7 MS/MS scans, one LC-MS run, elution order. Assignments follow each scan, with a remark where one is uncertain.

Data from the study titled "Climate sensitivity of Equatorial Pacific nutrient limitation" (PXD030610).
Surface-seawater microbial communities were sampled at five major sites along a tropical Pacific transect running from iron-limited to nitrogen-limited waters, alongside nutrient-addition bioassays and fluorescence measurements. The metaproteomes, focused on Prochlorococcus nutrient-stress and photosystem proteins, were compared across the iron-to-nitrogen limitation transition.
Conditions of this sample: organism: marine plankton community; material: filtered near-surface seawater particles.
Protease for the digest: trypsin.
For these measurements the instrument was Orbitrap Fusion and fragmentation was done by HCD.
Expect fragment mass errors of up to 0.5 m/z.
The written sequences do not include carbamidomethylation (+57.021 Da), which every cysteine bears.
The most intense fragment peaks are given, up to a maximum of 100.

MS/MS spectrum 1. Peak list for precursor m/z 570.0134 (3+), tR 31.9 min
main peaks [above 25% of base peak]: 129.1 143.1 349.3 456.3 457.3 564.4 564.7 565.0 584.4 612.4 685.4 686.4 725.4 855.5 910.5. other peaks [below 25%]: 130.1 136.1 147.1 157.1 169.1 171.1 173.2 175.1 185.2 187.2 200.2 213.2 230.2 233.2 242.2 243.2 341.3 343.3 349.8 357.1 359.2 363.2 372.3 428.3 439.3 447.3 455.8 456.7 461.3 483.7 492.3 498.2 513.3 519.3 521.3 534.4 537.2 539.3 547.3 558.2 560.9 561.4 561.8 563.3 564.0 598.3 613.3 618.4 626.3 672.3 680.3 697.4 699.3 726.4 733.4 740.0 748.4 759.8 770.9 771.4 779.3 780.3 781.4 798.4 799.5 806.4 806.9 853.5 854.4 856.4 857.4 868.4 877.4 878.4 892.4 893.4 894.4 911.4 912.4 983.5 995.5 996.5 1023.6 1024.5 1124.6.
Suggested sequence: no confident match

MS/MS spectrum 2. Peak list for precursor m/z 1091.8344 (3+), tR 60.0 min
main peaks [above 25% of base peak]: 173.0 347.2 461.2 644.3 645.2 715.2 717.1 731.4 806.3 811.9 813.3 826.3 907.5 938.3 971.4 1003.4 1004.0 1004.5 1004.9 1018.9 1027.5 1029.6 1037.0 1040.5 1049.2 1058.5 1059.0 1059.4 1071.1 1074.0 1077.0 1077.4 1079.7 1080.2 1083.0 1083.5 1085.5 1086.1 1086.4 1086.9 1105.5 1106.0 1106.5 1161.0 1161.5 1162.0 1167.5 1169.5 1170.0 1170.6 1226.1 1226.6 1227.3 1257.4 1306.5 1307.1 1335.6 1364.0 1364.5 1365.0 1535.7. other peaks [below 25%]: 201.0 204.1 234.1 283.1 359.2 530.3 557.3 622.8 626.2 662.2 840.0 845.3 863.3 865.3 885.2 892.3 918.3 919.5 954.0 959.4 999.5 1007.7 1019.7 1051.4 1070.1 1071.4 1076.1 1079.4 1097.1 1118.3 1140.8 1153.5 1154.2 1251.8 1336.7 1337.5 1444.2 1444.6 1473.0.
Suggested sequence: EAEGCDCLQGFTMTHSLGGGTGSGMGTLLISK selected as M+1
Certainty: probable, 85%
Formula: C134H218N38O49S4
Residues whose order the peaks leave open: E1-A2, E3-C5, Q9-G10, T12-H15, S16-L17, G18-S23, G24-M25, G26-L29, S31-K32
Peaks accounted for:
- 1105.5: b21^2 or y23^2
- 1004.0: y21^2
- 1335.6: y15
- 1226.6: y25^2
- 1169.5: y24^2
- 1085.5: precursor-H2O^3
- 1306.5: y26^2
- 1077.0: y22^2
- 173.0: a2
- 1364.0: y27^2
- 731.4: y7
- 347.2: y3
- 1535.7: y17
- 1336.7: y15 isotope
- 234.1: y2
- 201.0: b2
- 919.5: y9
- 662.2: b6
- 359.2: a4

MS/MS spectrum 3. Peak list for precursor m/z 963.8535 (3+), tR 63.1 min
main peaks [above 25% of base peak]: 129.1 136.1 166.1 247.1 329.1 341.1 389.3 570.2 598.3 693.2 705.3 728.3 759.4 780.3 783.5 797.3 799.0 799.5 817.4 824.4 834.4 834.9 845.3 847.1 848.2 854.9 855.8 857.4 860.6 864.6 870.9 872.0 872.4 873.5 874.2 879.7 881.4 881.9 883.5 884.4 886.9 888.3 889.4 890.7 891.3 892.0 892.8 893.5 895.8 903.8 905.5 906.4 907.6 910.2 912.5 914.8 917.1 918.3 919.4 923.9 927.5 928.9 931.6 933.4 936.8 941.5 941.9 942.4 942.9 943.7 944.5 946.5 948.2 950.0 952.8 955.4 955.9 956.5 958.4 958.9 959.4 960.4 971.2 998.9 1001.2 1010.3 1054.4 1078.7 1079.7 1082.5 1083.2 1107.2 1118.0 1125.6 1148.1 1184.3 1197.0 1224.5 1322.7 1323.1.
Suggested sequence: unidentified

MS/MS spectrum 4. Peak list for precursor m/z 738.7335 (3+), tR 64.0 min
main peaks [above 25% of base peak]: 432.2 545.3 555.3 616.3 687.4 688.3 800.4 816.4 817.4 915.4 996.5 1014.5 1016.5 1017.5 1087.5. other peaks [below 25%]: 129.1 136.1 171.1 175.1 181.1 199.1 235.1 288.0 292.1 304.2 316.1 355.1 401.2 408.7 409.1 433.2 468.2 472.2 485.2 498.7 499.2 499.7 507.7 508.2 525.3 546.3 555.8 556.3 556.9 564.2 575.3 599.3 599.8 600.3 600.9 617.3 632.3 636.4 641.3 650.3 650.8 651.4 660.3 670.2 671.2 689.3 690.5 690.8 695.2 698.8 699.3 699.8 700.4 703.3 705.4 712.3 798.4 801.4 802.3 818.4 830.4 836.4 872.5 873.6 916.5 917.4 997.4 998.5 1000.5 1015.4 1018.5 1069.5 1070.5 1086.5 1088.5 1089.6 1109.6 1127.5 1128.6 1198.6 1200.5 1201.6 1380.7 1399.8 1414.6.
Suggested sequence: unknown

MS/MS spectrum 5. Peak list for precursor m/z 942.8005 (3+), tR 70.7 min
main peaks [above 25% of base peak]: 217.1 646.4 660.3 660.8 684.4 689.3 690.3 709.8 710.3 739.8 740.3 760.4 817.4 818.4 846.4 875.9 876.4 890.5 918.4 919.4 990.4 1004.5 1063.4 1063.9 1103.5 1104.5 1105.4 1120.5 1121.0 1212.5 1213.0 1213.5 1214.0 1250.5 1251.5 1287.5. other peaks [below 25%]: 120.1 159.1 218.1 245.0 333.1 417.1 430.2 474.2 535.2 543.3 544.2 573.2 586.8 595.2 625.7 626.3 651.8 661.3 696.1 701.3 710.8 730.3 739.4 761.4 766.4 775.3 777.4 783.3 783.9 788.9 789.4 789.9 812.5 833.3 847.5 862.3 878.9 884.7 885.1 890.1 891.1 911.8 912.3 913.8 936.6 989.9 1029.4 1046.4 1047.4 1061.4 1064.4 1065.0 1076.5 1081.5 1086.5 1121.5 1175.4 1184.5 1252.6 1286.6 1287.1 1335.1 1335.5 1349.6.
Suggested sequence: none found

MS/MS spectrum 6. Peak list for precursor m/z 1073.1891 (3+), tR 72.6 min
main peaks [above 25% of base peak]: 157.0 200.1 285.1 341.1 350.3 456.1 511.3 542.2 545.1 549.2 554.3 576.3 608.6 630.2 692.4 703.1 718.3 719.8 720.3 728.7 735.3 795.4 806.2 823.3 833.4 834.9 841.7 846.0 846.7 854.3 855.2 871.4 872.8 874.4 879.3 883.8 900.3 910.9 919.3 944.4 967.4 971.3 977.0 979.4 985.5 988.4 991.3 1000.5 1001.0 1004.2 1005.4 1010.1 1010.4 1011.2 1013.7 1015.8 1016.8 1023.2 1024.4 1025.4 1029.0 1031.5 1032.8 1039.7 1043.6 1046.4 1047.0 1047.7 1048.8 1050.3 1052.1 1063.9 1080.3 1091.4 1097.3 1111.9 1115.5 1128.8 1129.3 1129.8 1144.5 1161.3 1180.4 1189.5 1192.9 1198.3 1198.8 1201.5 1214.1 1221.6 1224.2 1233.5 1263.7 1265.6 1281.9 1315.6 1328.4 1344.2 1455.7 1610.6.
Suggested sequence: no reliable match

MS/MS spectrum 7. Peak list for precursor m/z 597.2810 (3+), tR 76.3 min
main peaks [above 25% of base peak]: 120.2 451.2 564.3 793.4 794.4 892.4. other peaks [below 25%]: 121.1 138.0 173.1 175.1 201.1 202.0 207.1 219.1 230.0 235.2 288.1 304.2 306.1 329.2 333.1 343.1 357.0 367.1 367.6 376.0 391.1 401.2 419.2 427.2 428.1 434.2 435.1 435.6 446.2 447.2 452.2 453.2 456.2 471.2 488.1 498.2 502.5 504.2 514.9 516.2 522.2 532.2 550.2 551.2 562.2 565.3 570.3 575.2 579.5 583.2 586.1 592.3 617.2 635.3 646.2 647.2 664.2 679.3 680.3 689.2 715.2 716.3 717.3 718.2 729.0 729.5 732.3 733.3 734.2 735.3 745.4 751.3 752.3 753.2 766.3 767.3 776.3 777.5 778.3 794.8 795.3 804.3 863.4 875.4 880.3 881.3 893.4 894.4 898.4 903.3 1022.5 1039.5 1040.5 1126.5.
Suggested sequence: no peptide assigned